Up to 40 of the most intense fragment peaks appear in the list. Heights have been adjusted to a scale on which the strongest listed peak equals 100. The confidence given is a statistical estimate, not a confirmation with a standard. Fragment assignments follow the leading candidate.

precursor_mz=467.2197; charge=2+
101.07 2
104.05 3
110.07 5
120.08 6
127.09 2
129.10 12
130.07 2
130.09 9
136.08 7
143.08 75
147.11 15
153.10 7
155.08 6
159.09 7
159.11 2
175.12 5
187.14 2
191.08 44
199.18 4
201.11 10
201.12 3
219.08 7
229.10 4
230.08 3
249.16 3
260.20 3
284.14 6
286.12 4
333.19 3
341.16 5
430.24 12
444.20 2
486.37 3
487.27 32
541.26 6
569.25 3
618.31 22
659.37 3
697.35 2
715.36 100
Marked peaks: imm(M) at 104.05 | internal-GP-CO at 127.09 | y1-H2O+ at 129.10 | y1-NH3+ at 130.09 | y1+ at 147.11 | internal-GP at 155.08 | imm(W) at 159.09 | a2+ at 191.08 | internal-MP-CO at 201.11 | b2+ at 219.08 | internal-MP at 229.10 | internal-PW at 284.14 | internal-PMG at 286.12 | y2+ at 333.19 | internal-GPW at 341.16 | y3+ at 430.24 | y4+ at 487.27 | internal-PMGPW at 569.25 | y5+ at 618.31 | y6+ at 715.36
Matches:
1. SMPMGPWK (0.99)
Modifications: none; Theoretical neutral mass: 932.4248 Da; Mass error: +0.0 ppm; Observed mass: 932.425 Da; Stretches of unproven order: S1-M2

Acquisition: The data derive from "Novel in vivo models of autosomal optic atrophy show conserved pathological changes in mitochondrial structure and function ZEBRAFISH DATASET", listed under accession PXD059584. The sample is from Danio rerio. Experimental condition: material: larval heads. The proteins underwent trypsin digestion. Acquired on Q Exactive. Fragment peaks have been charge-reduced to 1+ wherever their charge could be determined.